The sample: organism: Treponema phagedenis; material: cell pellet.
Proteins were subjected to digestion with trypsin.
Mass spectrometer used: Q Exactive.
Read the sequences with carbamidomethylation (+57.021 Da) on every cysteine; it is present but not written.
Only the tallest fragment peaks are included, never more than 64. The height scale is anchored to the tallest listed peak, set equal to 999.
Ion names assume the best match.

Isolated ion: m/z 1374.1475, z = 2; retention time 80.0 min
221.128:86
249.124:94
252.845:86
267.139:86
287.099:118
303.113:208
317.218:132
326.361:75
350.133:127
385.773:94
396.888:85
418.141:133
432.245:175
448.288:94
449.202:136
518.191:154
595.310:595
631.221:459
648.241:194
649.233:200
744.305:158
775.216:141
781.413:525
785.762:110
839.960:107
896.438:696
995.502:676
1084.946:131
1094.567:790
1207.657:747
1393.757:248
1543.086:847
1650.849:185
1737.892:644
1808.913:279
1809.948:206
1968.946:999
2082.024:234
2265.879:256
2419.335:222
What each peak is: 317.218 y3, 432.245 y4, 595.310 y5, 781.413 y7, 896.438 y8, 995.502 y9, 1094.567 y10, 1207.657 y11, 1393.757 y13, 1650.849 y15, 1737.892 y16, 1808.913 y17, 1968.946 y18, 2082.024 y19, 249.124 b2, 518.191 b5-NH3, 648.241 b6-H2O, 649.233 b6-NH3, 221.128 a2, 287.099 DNG internal, 303.113 NGM internal, 350.133 YDA internal, 418.141 DNGM internal, 449.202 VYDA internal
Likeliest peptide: TFDNGMICASEQSVIVVDSVYDAVK, 0.99
Mods: only the fixed ones
Elemental formula: C118H187N29O42S2
Calculated monoisotopic mass: 2746.2830 Da
Intensity explained: 73%
Cleavages seen: 15 of 24
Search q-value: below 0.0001
Source protein: Aldehyde-alcohol dehydrogenase (adhE, A0A0B7H3C5)
Position in protein: 239-263
Precursor neutral mass: 2746.280 Da
Residues whose order the peaks leave open: T1-F2, D3-M6, E11-Q12, S13-V14, S19-V20, A23-K25